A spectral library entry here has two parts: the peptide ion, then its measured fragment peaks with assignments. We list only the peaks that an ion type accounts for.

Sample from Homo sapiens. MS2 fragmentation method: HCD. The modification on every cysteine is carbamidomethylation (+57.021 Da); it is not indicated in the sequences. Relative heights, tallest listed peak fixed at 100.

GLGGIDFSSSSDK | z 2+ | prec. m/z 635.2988
120.08   3 imm(F)
129.10   6 y1-H2O
130.09   6 y1-NH3
143.12   77 a2
147.11   6 y1
171.11   31 b2
200.14   6 a3
228.13   13 b3
235.11   5 int. FS
257.16   4 a4
285.16   24 b4
343.16   7 int. GGID
436.20   12 y4
523.24   15 y5
610.27   28 y6
626.30   12 prec-H2O++
757.34   46 y7
854.35   7 y8-H2O
872.36   100 y8
1042.47   6 y10
1099.49   65 y11
Estimated probability: 0.99

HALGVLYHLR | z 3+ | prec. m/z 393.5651
143.12   9 int. LG-CO
158.09   8 y1-NH3
171.11   7 int. LG
175.12   55 y1
181.11   16 a2
209.10   36 b2
213.13   27 y3++
242.15   8 int. ALG
251.15   11 int. HL
271.18   9 y2-NH3
288.20   56 y2
294.67   14 y4++
301.13   12 int. YH
304.18   11 b3-H2O
322.19   8 b3
351.21   10 y5++
379.21   39 b4
408.24   10 y3-NH3
425.26   80 y3
478.28   68 b5
563.37   8 a6
588.33   100 y4
591.36   25 b6
701.41   42 y5
857.50   25 y7
Estimated probability: 0.99